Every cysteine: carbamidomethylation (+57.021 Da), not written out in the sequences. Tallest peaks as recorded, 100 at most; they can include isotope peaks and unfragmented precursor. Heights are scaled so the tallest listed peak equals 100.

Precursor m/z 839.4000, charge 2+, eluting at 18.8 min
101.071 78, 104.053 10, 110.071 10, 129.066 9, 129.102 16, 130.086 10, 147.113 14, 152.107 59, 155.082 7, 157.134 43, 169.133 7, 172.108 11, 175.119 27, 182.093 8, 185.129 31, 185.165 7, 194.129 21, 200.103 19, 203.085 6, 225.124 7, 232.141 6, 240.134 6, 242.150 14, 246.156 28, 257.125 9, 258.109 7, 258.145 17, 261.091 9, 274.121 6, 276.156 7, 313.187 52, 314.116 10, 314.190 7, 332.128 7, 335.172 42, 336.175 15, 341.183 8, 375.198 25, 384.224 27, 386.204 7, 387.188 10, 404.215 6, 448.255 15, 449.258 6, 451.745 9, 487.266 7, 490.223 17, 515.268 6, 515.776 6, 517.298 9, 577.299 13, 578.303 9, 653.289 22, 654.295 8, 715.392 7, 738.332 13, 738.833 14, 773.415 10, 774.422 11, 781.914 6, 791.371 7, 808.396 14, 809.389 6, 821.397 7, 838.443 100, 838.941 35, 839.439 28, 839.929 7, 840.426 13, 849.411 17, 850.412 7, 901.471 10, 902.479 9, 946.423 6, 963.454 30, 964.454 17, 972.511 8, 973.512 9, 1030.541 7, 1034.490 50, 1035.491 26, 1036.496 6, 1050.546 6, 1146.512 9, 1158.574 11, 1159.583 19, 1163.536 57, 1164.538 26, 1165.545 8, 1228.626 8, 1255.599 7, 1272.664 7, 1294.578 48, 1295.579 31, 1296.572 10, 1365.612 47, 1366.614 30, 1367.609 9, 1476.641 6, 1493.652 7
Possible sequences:
1) ALQAMEANK[+68.0262]YDEAR | 0.99
Modifications: crotonylation on K9
Mass error: +1.6 ppm
Cleavages seen: 12 of 13
From protein: Beta-barrel assembly-enhancing protease (bepA, Q8XAD2)
Taxon: Escherichia coli
Order not fixed by the main ion series: A1-L2
Peak identities: imm(Q) at 101.071; imm(M) at 104.053; a2 at 157.134; internal QA-CO at 172.108; y1 at 175.119; b2 at 185.129; internal QA at 200.103; internal AM at 203.085; internal LQ at 242.150; y2 at 246.156; internal ME at 261.091; b3 at 313.187; internal AME-H2O at 314.116; b3 13C at 314.190; internal AME at 332.128; y3 at 375.198; b4 at 384.224; y4 at 490.223; b5 at 515.268; y5 at 653.289; y5 13C at 654.295; y12-H2O²⁺ at 738.332; y12-NH3²⁺ at 738.833; y6 at 849.411; y6 13C at 850.412; y7-NH3 at 946.423; y7 at 963.454; y7 13C at 964.454; y8 at 1034.490; y8 13C at 1035.491; y8 13C2 at 1036.496; y9-NH3 at 1146.512; y9 at 1163.536; y9 13C at 1164.538; y9 13C2 at 1165.545; y10 at 1294.578; y10 13C at 1295.579; y10 13C2 at 1296.572; y11 at 1365.612; y11 13C at 1366.614; y11 13C2 at 1367.609; y12-NH3 at 1476.641

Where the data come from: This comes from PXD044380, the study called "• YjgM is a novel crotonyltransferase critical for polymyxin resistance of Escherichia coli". Source organism: Escherichia coli. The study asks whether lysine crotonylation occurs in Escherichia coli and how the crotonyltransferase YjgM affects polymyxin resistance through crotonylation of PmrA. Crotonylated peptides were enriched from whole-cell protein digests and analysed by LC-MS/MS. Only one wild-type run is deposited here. Recorded for this sample: material: whole-cell protein; genotype: wild type; extract: crotonyl-lysine peptide enrichment. The proteins were cleaved with trypsin. Precursors were fragmented using HCD; instrument: Q Exactive.